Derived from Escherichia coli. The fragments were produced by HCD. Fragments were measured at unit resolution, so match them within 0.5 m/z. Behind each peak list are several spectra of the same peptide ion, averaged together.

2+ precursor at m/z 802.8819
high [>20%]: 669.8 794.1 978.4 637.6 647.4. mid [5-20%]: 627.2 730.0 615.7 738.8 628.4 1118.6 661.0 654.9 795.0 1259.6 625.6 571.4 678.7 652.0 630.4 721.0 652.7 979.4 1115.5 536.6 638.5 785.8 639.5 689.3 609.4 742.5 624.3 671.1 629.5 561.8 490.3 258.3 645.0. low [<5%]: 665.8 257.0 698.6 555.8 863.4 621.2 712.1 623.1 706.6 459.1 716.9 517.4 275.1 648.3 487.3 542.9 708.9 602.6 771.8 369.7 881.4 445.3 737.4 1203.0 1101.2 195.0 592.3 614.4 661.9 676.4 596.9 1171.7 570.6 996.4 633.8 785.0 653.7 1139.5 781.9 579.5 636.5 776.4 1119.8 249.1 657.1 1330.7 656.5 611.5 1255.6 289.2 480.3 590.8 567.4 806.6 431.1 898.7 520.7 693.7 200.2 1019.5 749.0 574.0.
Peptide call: FTTHGYRDHSGAQK
Match probability: 99%
Close rivals: none found
Modifications: none | Theoretical neutral mass: 1603.7492 Da | Protein's organism: Escherichia coli
Fragment annotation:
669.8 → y12-H2O++
794.1 → p-H2O++
978.4 → b8
627.2 → y6
1118.6 → y10
1259.6 → b11
979.4 → b8 isotope
1115.5 → b9
689.3 → b6-H2O
609.4 → y6-H2O
742.5 → y7
490.3 → y5
863.4 → b7
275.1 → y2
487.3 → b4
881.4 → y8-NH3
249.1 → b2
1330.7 → b12
1255.6 → y11